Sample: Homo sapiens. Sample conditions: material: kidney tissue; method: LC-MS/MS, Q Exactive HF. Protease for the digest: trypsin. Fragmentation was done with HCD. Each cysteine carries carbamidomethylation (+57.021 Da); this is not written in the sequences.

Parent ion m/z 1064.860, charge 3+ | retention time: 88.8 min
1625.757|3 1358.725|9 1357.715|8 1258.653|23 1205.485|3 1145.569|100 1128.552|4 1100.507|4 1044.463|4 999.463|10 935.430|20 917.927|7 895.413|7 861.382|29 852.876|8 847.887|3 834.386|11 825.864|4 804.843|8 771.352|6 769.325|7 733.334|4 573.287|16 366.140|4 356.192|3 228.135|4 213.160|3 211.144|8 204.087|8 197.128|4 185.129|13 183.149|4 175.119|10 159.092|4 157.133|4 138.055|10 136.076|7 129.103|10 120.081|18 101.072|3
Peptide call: IAFGQSMDLHYTNNELVIPLTTQDDLDK selected as M+1 (90%)
Modifications: none
Formula: C140H219N35O48S
Share of listed intensity explained: 75%
Protein: Mitogen-activated protein kinase kinase kinase 2 (MAP3K2, Q9Y2U5)
Residues: 74-101
Protein's organism: Homo sapiens
Observed mass: 3191.558 Da (M+1 peak)
Stretches of unproven order: I1-A2, F3-H10, Y11-E15, P19-L20, Q23-K28
Peak identities:
mz,ion
1145.569,y10
861.382,b15 2+
1258.653,y11
935.430,y8
120.081,imm. F
573.287,y10 2+
185.129,b2
834.386,y7
129.103,y1-H2O
1358.725,y12 iso1
211.144,internal IP
852.876,b15-NH3 2+
1357.715,y12
136.076,imm. Y
917.927,b16 2+
183.149,internal IP-CO
1128.552,y10-NH3
733.334,y6
157.133,a2
1100.507,b10
101.072,imm. Q
213.160,internal LV